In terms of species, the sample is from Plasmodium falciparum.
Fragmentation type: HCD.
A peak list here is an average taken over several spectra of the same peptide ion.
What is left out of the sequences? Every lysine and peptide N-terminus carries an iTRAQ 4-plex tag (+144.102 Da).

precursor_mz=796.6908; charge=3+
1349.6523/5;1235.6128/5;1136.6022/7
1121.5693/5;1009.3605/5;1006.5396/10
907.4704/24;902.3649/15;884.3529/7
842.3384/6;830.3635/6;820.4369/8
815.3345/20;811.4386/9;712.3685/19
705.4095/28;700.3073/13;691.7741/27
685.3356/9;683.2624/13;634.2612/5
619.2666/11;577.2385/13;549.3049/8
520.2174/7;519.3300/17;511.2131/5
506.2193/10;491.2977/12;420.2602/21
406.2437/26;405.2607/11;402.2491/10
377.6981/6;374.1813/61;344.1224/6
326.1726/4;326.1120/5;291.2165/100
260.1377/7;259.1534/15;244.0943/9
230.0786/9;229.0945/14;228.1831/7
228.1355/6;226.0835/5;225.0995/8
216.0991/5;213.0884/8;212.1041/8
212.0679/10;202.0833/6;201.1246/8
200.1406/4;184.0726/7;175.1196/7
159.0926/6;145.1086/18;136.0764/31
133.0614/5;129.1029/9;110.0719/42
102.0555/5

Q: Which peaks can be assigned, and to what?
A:
imm(H)	110.0719
intact tag	145.1086
imm(W)	159.0926
internal ND-CO	202.0833
internal PN	212.1041
internal DP	213.0884
internal SH	225.0995
internal NN	229.0945
internal ND	230.0786
b1	259.1534
y1	291.2165
internal NND	344.1224
b2	374.1813
y2	406.2437
b8-H2O 2+	511.2131
y3	519.3300
b8 2+	520.2174
b9 2+	577.2385
b10 2+	634.2612
b11 2+	691.7741
b5	700.3073
y4	705.4095
b6	815.3345
y5	820.4369
b14 2+	842.3384
b7-H2O	884.3529
b7	902.3649
y6	907.4704
y7	1006.5396
y8	1121.5693
y9	1235.6128
y10	1349.6523

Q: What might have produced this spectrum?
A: {"NDPNDDSHNNDVSDWIDK": "high, 99%"}

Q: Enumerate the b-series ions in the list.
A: b1, b2, b5, b6, b7, b8, b9, b10, b11 and b14.